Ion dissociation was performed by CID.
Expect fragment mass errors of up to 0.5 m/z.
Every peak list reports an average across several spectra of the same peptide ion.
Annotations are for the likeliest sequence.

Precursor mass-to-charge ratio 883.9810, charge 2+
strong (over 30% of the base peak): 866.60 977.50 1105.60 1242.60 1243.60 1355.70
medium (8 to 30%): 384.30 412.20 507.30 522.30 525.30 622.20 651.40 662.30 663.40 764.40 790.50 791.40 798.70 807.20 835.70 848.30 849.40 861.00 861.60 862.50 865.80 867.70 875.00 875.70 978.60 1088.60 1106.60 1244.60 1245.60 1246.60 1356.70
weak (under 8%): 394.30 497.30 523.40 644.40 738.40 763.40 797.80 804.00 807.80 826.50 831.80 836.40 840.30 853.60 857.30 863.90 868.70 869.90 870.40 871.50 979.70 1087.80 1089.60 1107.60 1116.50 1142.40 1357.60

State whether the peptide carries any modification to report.
No reportable modification.

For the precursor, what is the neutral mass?
It is 1765.947 Da, since (m/z − 1.00728) × 2 gives that value.

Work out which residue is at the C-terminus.
Arginine, R.

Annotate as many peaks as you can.
522.30 → y(4)
651.40 → y(5) +E
764.40 → y(6) +L
977.50 → y(8) +VN
1105.60 → y(9) +Q
1242.60 → y(10) +H
1355.70 → y(11) +I
763.40 → y(13)^2 +GI
807.20 → y(14)^2 +S
835.70 → y(15)^2 +G
412.20 → b(5)
525.30 → b(6) +I
662.30 → b(7) +H
790.50 → b(8) +Q
1116.50 → b(11) +VNL
826.50 → y(15)-H2O^2
394.30 → b(5)-H2O
507.30 → b(6)-H2O
644.40 → b(7)-H2O
497.30 → a(6)
1088.60 → a(11) or y(9)-NH3
875.00 → precursor-H2O^2
523.40 → y(4) 13C
663.40 → b(7) 13C
791.40 → b(8) 13C
978.60 → y(8) 13C
1106.60 → y(9) 13C
1243.60 → y(10) 13C
1356.70 → y(11) 13C

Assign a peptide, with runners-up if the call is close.
PGSGIIHQVNLEYLAR
Confidence: 99%

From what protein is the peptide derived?
Cytoplasmic aconitate hydratase (Aco1, Q63270), residues 172 to 187.

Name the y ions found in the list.
y4, y5, y6, y8, y9, y10, y11, y13, y14 and y15.

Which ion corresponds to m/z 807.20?
Assignment for m/z 807.20: y(14)^2, i.e. the last 14 residues (SGIIHQVNLEYLAR), charge 2+.

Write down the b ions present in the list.
b5, b6, b7, b8 and b11.